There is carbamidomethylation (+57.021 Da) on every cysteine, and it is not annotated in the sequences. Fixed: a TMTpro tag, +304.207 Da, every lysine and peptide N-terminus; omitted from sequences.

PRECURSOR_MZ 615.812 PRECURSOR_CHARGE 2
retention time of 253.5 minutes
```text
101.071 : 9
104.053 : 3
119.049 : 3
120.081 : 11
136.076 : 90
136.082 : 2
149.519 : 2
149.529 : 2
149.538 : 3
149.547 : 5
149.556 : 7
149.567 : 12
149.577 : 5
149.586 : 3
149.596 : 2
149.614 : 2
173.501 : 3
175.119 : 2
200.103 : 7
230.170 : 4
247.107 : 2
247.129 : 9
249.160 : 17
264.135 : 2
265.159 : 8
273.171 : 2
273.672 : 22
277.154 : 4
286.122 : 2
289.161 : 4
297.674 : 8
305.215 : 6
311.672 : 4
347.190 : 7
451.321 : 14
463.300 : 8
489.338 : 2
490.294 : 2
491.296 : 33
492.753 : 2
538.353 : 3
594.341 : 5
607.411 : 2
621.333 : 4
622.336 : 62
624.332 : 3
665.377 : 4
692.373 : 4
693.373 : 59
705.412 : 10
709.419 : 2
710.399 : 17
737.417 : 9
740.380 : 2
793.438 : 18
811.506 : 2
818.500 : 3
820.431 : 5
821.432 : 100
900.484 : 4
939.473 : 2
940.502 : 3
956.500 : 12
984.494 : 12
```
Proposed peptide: WMAQYID
Confidence in the match: 0.90
Mods: only the fixed ones
Theoretical neutral mass: 1229.6075 Da
Bonds covered: 5 of 6
Protein match: Small COPII coat GTPase SAR1B (Sar1b, Q9CQC9)
Organism: Mus musculus
Residues the ladder does not order: I6-D7
Peak identities: 101.071 is Q immonium, 104.053 is M immonium, 136.076 is Y immonium, 200.103 is internal AQ, 247.129 is y2+, 249.160 is internal YI-CO, 277.154 is internal YI, 305.215 is intact tag, 463.300 is a1+, 491.296 is b1+, 594.341 is a2+, 622.336 is b2+, 665.377 is a3+, 693.373 is b3+, 793.438 is a4+, 821.432 is b4+, 956.500 is a5+, 984.494 is b5+

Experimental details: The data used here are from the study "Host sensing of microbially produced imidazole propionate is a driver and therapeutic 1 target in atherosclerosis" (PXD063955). Taxon: Mus musculus. Proteins were cut into peptides with trypsin. Acquisition details: instrument Orbitrap Fusion, fragmentation HCD.